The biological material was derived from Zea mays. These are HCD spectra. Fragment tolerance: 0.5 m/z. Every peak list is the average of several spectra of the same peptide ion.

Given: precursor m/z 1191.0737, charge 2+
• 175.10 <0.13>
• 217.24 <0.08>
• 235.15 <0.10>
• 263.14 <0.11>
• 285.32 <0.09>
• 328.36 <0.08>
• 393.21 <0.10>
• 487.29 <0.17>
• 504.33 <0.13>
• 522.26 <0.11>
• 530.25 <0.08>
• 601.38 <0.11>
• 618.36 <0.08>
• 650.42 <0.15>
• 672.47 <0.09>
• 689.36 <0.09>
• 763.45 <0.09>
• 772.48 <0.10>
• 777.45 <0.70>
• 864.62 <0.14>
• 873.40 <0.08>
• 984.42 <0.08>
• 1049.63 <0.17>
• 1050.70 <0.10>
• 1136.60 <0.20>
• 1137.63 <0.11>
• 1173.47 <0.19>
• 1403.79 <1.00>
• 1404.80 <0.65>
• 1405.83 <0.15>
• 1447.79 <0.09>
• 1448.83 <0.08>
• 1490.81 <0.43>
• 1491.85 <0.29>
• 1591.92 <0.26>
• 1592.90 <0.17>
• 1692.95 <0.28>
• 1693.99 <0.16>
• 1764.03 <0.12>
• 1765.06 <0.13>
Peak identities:
y1	175.10
a2	235.15
b2	263.14
y3	393.21
y4-H2O	504.33
y4	522.26
b5-NH3	530.25
b6-NH3	601.38
b6	618.36
y5	650.42
b7-NH3	672.47
b7	689.36
y6	763.45
b8-H2O	772.48
y7	864.62
b9-H2O or y17-H2O(2+)	873.40
y9	1049.63
y9+i	1050.70
y10	1136.60
y10+i	1137.63
y13	1403.79
y13+i	1404.80
y14	1490.81
y14+i	1491.85
y15	1591.92
y15+i	1592.90
y16	1692.95
y16+i	1693.99
y17	1764.03
y17+i	1765.06
Shortlist:
- N[Deamidated]FVGQAATTSPGLSGQTIQESMR: 90%
- NFVGQ[Deamidated]AATTSPGLSGQTIQESMR: 5%
PTMs: deamidation on N1
Elemental formula: C99H161N29O37S
Calculated monoisotopic mass: 2380.1329 Da
Cleavages seen: 14 of 22
Order taken from the database: N1-F2, V3-A6, P11-L13, G15-Q16, S21-M22